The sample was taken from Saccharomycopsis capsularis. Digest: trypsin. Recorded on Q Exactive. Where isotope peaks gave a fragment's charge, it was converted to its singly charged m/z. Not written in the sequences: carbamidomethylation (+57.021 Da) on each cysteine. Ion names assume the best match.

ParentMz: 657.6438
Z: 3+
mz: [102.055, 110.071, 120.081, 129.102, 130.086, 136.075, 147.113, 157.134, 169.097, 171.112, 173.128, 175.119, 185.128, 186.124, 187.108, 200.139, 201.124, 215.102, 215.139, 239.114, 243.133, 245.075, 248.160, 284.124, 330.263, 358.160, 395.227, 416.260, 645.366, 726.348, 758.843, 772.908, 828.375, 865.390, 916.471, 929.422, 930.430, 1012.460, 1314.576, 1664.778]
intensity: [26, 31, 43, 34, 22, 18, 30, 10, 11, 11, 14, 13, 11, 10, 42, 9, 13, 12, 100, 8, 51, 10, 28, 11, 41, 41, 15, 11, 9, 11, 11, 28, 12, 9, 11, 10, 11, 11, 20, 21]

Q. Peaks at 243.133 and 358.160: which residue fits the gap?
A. Difference 115.027, in line with aspartate (D) (residue mass 115.027).

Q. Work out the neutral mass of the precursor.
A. 1969.910 Da [(m/z − 1.00728) × 3].

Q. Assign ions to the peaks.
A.
mz,ion
102.055,immonium E
110.071,immonium H
120.081,immonium F
129.102,y1-H2O
130.086,y1-NH3
147.113,y1
169.097,int. VS-H2O
173.128,int. SI-CO
187.108,int. VS
201.124,int. SI
215.102,int. DV
215.139,a2
239.114,int. TH
243.133,b2
245.075,int. ED
248.160,y2
358.160,b3
395.227,y3
1314.576,y11
1664.778,y15-CH4SO

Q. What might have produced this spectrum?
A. LEDVSITHM(ox)TFGNDFTK
Confidence: 0.99
Not ruled out: -

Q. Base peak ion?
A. The signal at m/z 215.139 corresponds to a2, namely the first 2 residues (LE), charge 1+, minus CO.

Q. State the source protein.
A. Prohibitin (DASC09_041510, A0AAV5QQI2, Saccharomycopsis crataegensis), residues 164 to 180.

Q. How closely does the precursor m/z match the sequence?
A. The m/z calculates to 657.6437, so the error is +0.2 ppm.